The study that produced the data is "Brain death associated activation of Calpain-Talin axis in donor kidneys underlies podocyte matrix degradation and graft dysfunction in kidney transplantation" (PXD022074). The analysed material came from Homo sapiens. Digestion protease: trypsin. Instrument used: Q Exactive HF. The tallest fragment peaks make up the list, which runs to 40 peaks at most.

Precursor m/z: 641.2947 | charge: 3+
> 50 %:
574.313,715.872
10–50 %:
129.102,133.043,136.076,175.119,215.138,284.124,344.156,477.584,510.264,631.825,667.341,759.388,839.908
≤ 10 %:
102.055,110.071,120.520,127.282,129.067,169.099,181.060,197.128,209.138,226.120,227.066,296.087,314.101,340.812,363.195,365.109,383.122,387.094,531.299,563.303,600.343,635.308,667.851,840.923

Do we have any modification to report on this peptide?
Yes, as follows: carbamidomethylation on C3.

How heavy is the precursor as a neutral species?
Taking the proton mass 1.00728 off the m/z and then multiplying by 3 gives 1920.862 Da.

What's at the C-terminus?
Arginine, R.

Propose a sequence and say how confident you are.
EDC[+57.0215]SPADKPYIDEARR (prob. 99%)

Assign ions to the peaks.
  715.872 y12^2+
  574.313 y9^2+
  175.119 y1
  133.043 immonium C(cam)
  759.388 y13^2+
  510.264 y8^2+
  667.341 y11^2+
  284.124 internal-PAD
  631.825 y10^2+
  136.076 immonium Y
  227.066 b2-18
  531.299 y4
  102.055 a1
  387.094 b3-18

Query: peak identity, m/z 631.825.
The ion observed at m/z 631.825 is y10^2+. It represents the last 10 residues (DKPYIDEARR), charge 2+.

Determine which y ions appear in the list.
y1, y4, y8, y9, y10, y11, y12 and y13.

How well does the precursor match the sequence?
Referenced to the computed m/z of 641.2951, the error is -0.7 ppm.